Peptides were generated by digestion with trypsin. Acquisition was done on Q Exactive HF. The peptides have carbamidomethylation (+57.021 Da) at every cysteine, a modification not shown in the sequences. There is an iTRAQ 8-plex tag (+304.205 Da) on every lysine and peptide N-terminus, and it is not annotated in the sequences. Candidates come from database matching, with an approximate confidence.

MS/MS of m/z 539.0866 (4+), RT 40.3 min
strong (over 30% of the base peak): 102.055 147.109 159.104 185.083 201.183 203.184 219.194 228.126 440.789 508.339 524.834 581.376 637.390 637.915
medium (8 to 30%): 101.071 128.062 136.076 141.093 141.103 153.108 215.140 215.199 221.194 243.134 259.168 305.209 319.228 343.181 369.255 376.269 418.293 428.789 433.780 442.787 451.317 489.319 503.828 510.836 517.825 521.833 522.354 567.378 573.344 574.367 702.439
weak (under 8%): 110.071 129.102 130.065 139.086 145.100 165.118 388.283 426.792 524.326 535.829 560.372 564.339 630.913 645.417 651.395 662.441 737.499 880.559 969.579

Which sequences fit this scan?
KE[+14.0157]PALLELEGK (high)

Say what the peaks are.
y1 = 451.317, y2 = 508.339, y3 = 637.390, b1 = 737.499, b1^2 = 369.255, b2 = 880.559, b2^2 = 440.789, b3^2 = 489.319, b4^2 = 524.834, b5^2 = 581.376, b6^2 = 637.915, b7^2 = 702.439, imm. E = 102.055

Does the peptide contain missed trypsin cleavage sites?
Missed cleavages: 1; C-terminal to K1.